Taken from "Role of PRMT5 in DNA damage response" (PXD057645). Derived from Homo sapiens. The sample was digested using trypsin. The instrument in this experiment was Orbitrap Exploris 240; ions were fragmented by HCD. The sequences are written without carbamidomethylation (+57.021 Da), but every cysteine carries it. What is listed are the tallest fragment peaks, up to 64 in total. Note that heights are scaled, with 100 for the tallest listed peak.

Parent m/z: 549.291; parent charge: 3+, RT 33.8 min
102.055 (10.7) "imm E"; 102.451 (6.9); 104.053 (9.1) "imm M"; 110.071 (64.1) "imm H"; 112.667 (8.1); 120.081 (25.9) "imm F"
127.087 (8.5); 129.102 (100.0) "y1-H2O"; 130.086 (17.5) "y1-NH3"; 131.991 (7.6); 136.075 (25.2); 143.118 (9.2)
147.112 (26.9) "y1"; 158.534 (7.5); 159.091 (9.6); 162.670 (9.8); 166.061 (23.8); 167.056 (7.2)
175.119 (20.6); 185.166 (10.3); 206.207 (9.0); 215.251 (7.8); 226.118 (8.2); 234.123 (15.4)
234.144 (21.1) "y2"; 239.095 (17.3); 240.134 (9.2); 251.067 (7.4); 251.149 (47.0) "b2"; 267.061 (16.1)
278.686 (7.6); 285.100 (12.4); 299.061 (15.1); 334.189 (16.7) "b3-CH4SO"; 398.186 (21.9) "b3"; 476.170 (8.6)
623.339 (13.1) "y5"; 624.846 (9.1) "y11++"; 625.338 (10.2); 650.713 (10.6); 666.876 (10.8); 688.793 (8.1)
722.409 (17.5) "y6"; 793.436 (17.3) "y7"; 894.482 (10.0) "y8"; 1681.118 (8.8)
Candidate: IHM[+15.9949]PEKTAVEFLSK, confident
Modifications: oxidation on M3; Matched intensity: 56%; Taxon: Homo sapiens; Order not shown by the fragments: I1-H2, P4-K6, E10-L12